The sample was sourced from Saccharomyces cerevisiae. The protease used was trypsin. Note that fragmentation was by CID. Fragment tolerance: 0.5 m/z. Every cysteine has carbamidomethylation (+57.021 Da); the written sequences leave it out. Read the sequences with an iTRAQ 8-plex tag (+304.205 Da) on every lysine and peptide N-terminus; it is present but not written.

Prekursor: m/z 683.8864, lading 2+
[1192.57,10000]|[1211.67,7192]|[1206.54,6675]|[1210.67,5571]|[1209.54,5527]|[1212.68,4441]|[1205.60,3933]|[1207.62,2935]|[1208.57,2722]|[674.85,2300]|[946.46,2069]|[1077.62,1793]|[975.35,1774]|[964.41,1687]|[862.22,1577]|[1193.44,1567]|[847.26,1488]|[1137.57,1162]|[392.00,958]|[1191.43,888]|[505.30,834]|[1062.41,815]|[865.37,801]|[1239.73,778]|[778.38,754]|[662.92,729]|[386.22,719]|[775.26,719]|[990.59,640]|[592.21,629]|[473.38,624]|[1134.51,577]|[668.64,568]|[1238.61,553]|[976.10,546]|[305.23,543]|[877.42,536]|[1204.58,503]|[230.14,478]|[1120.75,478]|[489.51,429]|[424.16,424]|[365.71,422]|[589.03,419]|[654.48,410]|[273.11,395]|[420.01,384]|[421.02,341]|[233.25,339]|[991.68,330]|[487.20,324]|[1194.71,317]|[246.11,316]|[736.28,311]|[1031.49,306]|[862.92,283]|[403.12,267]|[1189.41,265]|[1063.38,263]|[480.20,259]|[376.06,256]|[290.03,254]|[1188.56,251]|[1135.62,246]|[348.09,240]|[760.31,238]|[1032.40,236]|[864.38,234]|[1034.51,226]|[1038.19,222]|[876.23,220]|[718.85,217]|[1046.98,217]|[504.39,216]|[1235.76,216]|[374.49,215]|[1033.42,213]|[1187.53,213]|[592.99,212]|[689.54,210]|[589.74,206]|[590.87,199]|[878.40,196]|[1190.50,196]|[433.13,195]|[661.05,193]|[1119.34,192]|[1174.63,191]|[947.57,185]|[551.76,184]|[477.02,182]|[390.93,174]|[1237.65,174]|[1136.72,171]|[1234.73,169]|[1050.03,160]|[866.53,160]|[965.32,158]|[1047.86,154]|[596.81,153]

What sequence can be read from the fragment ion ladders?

The precursor ion at m/z 683.8864 carries charge 2+, so its neutral mass is 1365.758 Da.

y ions read from the C-terminal end; the starting point is water plus a proton (19.018):
y2 290.03: +271.01 = perhaps D + R (order unknown)
y3 403.12: +113.09 = L/I
y(n) 775.26: +372.14 = a gap consistent with W + W
y(n) 862.22: +86.96 = S
y(n) 975.35: +113.13 = L/I
Subtracting the last y ion from MH+: 391.42 = S with the terminal +304.21

From the N-terminus, the b series, with one proton (1.007) as its origin:
b1 392.00: +390.99 = S with the terminal +304.21
b2 505.30: +113.30 = L/I
b3 592.21: +86.91 = S
b4 778.38: +186.17 = W
b5 865.37: +86.99 = S
b6 964.41: +99.04 = V
b7 1077.62: +113.21 = L/I
b8 1192.57: +114.95 = D
From the last b ion to the whole peptide (MH+, less water): 156.18 = R

Match = SISWSVIDR, mass (calc.) = 1365.756 Da. Note that the steps do not separate L from I.

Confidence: near certain
Annotation: 1192.57 b8; 674.85 precursor-H2O++; 946.46 b6-H2O; 1077.62 b7; 975.35 y8; 964.41 b6; 862.22 y7; 1193.44 b8 13C; 847.26 b5-H2O; 392.00 b1; 505.30 b2; 865.37 b5; 778.38 b4; 775.26 y6; 592.21 b3; 273.11 y2-NH3; 487.20 b2-H2O; 403.12 y3; 290.03 y2; 760.31 b4-H2O; 947.57 b6-H2O 13C; 866.53 b5 13C; 965.32 b6 13C